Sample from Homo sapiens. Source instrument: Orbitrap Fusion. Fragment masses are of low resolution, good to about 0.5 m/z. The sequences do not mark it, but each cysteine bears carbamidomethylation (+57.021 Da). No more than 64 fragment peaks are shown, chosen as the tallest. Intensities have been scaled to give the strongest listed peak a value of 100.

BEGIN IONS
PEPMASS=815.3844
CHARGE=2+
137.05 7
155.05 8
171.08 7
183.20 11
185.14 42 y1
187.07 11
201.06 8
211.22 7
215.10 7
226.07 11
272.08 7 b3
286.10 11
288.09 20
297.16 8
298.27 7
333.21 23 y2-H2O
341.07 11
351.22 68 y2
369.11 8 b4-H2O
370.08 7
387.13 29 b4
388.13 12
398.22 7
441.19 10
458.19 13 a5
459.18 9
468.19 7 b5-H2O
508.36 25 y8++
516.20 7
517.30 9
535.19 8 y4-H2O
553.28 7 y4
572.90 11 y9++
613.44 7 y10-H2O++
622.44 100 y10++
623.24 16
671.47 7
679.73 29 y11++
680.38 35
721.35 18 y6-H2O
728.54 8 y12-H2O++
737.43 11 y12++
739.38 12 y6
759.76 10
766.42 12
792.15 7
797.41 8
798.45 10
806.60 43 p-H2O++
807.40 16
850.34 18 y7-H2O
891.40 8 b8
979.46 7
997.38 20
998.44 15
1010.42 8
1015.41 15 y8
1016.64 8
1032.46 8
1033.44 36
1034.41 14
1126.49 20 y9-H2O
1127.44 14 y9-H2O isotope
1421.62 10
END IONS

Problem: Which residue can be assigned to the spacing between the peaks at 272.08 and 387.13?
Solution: Observed 115.05, residue mass 115.03, matched to aspartate (D).

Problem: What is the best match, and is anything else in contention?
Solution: VGDDVEFEVSSDR[Label:13C(6)15N(4)]R[Label:13C(6)15N(4)] [99%]